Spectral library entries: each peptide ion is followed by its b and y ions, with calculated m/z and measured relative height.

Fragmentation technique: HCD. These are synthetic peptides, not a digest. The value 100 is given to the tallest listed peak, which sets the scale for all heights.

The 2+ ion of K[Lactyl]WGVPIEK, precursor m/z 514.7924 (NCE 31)
147.1128|27 (y1), 276.1554|19 (y2), 320.6763|1 (b5 2+), 377.2183|1 (b6 2+), 387.2027|31 (b2),
389.2395|3 (y3), 444.2242|23 (b3), 486.2922|100 (y4), 543.2925|17 (b4), 585.3607|9 (y5),
640.3453|4 (b5), 642.3821|70 (y6), 753.4294|3 (b6), 828.4614|32 (y7), 882.4720|1 (b7)

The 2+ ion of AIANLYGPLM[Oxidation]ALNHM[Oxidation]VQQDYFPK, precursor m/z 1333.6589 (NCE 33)
147.1128|16 (y1), 185.1284|28 (b2), 244.1656|100 (y2), 256.1656|14 (b3), 370.2085|26 (b4),
391.2340|21 (y3), 483.2926|15 (b5), 554.2973|13 (y4), 1024.5098|8 (y8)

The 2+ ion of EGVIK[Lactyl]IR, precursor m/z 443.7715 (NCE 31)
175.1190|35 (y1), 187.0713|23 (b2), 286.1397|9 (b3), 288.2030|53 (y2), 301.2052|22 (y4 2+),
350.7394|2 (y5 2+), 379.2502|1 (y6 2+), 399.2238|6 (b4), 488.3191|100 (y3), 601.4032|83 (y4),
700.4716|9 (y5), 757.4930|4 (y6)

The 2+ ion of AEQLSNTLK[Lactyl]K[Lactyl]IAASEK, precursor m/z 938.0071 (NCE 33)
147.1128|31 (y1), 201.0870|38 (b2), 276.1554|10 (y2), 329.1456|100 (b3), 363.1874|37 (y3),
434.2245|37 (y4), 442.2296|9 (b4), 505.2617|59 (y5), 529.2617|4 (b5), 618.3457|44 (y6),
818.4618|49 (y7), 1018.5779|47 (y8), 1131.6620|30 (y9), 1232.7096|27 (y10), 1346.7526|31 (y11),
1433.7845|66 (y12), 1546.8687|16 (y13)

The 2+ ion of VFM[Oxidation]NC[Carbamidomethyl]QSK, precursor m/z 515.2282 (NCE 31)
147.1128|57 (y1), 234.1448|52 (y2), 247.1441|100 (b2), 362.2034|36 (y3), 394.1795|13 (b3),
465.6940|17 (y7 2+), 508.2224|5 (b4)

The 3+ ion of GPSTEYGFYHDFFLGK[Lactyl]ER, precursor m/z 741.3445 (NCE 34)
155.0815|53 (b2), 175.1190|70 (y1), 242.1135|13 (b3), 304.1616|8 (y2), 343.1612|10 (b4),
504.2776|6 (y3), 561.2991|60 (y4), 610.8066|29 (y9 2+), 674.3832|46 (y5), 692.3383|19 (y10 2+),
794.3832|22 (y12 2+), 821.4516|48 (y6), 875.9149|29 (y13 2+), 940.4361|16 (y14 2+), 968.5200|70 (y7),
990.9600|12 (y15 2+), 1034.4760|24 (y16 2+), 1083.5469|100 (y8), 1220.6058|59 (y9), 1383.6692|29 (y10),
1587.7590|8 (y12)

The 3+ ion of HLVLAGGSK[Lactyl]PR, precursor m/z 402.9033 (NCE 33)
136.5895|4 (y2 2+), 175.1190|45 (y1), 236.6475|5 (y3 2+), 251.1503|73 (b2), 267.6736|3 (b5 2+),
272.1717|100 (y2), 280.1635|6 (y4 2+), 296.1843|3 (b6 2+), 350.2187|78 (b3), 463.3027|64 (b4),
468.2691|4 (b9 2+), 472.2878|25 (y3), 534.3398|9 (b5), 559.3198|35 (y4), 591.3613|6 (b6),
616.3413|31 (y5), 673.3628|74 (y6), 744.3999|15 (y7)

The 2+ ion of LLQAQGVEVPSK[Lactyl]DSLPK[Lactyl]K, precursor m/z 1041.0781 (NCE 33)
147.1128|6 (y1), 227.1754|12 (b2), 347.2289|9 (y2), 355.2340|26 (b3), 426.2711|19 (b4),
444.2816|100 (y3), 554.3297|3 (b5), 557.3657|5 (y4), 572.3164|3 (y9 2+), 611.3511|3 (b6),
644.3978|16 (y5), 710.4196|5 (b7), 759.4247|5 (y6), 839.4622|5 (b8), 959.5408|3 (y7),
1143.6256|96 (y9), 1242.6940|17 (y10), 1371.7366|24 (y11), 1470.8051|6 (y12), 1524.7904|12 (b14),
1527.8264|26 (y13), 1637.8745|4 (b15), 1655.8850|3 (y14), 1726.9221|5 (y15)

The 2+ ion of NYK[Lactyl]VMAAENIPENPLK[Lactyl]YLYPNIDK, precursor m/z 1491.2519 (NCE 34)
375.2238|13 (y3), 478.2296|100 (b3), 489.2667|13 (y4), 577.2980|22 (b4), 586.3195|97 (y5),
749.3828|37 (y6), 779.3756|19 (b6), 1025.5303|22 (y8), 1435.7832|17 (y11), 1775.9214|37 (y14)

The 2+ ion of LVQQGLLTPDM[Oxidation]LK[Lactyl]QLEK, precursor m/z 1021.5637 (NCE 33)
147.1128|79 (y1), 213.1598|55 (b2), 276.1554|49 (y2), 341.2183|38 (b3), 517.2980|45 (y4),
526.2984|48 (b5), 595.3103|23 (y9 2+), 717.4141|43 (y5), 1189.6133|100 (y9), 1290.6610|44 (y10)

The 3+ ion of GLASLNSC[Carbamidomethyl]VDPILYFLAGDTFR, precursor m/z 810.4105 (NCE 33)
171.1128|18 (b2), 175.1190|100 (y1), 242.1499|10 (b3), 329.1819|24 (b4), 442.2660|7 (b5),
595.2834|19 (y5), 643.3409|10 (b7), 666.3206|10 (y6)

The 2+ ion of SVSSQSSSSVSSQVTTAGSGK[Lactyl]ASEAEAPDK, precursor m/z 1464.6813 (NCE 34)
147.1128|29 (y1), 187.1077|24 (b2), 262.1397|25 (y2), 359.1925|100 (y3), 430.2296|55 (y4),
559.2722|23 (y5), 630.3093|46 (y6), 759.3519|28 (y7), 846.3840|73 (y8), 917.4211|31 (y9),
1318.6121|81 (y13), 1490.6969|29 (y15), 1591.7446|41 (y16)